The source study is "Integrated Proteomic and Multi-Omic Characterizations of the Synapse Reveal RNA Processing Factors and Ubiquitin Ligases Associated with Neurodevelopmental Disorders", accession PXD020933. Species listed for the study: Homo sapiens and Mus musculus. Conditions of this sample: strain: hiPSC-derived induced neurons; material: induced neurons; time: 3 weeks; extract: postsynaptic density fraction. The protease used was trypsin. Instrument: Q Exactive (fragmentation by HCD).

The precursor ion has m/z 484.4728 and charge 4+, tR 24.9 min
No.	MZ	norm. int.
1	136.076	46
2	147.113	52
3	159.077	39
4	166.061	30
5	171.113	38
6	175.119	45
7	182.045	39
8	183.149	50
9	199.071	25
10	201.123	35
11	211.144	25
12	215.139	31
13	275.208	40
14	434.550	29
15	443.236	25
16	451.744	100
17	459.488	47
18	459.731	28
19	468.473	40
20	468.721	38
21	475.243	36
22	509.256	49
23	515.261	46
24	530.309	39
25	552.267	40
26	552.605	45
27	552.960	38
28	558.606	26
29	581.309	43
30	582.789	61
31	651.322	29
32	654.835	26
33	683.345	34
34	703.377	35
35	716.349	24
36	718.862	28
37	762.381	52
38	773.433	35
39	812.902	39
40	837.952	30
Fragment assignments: y1 = 175.12, b2-CH4SO = 199.07, y10+++ = 434.55, y7-NH3++ = 443.24, y7++ = 451.74, prec-CH4SO++++ = 468.47, prec-CH4SO++++ iso1 = 468.72, y8++ = 509.26, y12+++ = 515.26, y9++ = 582.79, y10++ = 651.32, y6 = 773.43
Candidate: DM[Oxidation]ELEHFDERDKAQR (0.99)
Chemical formula: C79H123N25O30S | Precursor error: +1.7 ppm | Explained intensity: 33% | Cleavages seen: 7 of 14 | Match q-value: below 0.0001 | Measured neutral mass: 1933.862 Da | Order not fixed by the main ion series: D1-E3, L4-E5, R10-Q14